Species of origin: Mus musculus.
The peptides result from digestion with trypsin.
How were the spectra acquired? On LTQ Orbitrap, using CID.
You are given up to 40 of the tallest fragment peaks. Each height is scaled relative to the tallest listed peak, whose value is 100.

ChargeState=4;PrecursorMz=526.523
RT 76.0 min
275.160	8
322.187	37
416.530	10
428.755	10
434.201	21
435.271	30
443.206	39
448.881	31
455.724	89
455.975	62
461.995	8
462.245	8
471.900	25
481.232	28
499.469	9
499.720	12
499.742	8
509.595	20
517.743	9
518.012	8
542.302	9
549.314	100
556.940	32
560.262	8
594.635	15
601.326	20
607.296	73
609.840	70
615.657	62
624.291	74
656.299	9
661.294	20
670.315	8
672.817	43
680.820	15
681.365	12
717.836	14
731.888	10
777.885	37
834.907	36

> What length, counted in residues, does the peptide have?
18 residues in total.

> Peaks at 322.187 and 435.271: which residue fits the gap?
The residue mass of leucine or isoleucine (L/I) is 113.084, which matches the gap of 113.084.

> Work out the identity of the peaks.
322.19	y2
435.27	y3
549.31	y4
275.16	y4^2+
428.76	y7^2+
609.84	y10^2+
670.32	b6
443.21	b8^2+
560.26	b10^2+
624.29	b11^2+
416.53	b11^3+
672.82	b12^2+
448.88	b12^3+
481.23	b13^3+
777.89	b14^2+
834.91	b15^2+
556.94	b15^3+
594.64	b16^3+
601.33	y10-NH3^2+
434.20	b8-H2O^2+
656.30	internal PRN[Deamidated]AES

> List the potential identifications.
TPRN[Deamidated]AESQPHQPPLNIFR
Posterior probability: 85%
Other possibilities: TPRNAESQ[Deamidated]PHQPPLNIFR [5%]

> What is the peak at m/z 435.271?
The peak at m/z 435.271 is assigned to y3, which represents the last 3 residues (IFR), charge 1+.

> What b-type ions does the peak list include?
b6, b8, b10, b11, b12, b13, b14, b15 and b16.

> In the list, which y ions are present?
y2, y3, y4, y7 and y10.